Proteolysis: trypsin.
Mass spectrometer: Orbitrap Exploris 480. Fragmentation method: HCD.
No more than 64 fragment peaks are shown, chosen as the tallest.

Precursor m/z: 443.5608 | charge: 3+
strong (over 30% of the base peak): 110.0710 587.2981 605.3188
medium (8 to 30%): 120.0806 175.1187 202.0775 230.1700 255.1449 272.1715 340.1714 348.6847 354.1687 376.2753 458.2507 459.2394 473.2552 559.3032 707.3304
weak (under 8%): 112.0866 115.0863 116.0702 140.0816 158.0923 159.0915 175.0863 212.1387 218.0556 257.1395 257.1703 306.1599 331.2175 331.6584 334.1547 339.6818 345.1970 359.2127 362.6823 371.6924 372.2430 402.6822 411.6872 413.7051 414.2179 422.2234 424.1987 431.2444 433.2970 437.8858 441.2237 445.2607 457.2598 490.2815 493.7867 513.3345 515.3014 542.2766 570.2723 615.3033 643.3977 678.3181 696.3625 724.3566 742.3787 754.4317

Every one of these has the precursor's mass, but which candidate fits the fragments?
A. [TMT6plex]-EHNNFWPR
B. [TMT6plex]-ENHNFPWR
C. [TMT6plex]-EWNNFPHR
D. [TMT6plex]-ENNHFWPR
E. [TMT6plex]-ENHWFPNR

D - [TMT6plex]-ENNHFWPR. Ion types: b and y; matched: 7 for A, 7 for B, 2 for C, 11 for D and 3 for E.

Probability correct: 0.99
Annotation:
imm H	110.0710
imm R-NH3	112.0866
imm F	120.0806
y1-NH3	158.0923
imm W	159.0915
y1	175.1187
tag ion	230.1700
y2-NH3	255.1449
y2	272.1715
int. FW-CO	306.1599
a1	331.2175
int. FW	334.1547
b4-NH3²⁺	354.1687
b1	359.2127
b4²⁺	362.6823
y5²⁺	371.6924
parent-NH3³⁺	437.8858
y3-NH3	441.2237
a2	445.2607
y3	458.2507
b2	473.2552
a3	559.3032
b3-NH3	570.2723
b3	587.2981
y4	605.3188
a4	696.3625
b4-NH3	707.3304
b4	724.3566
y5	742.3787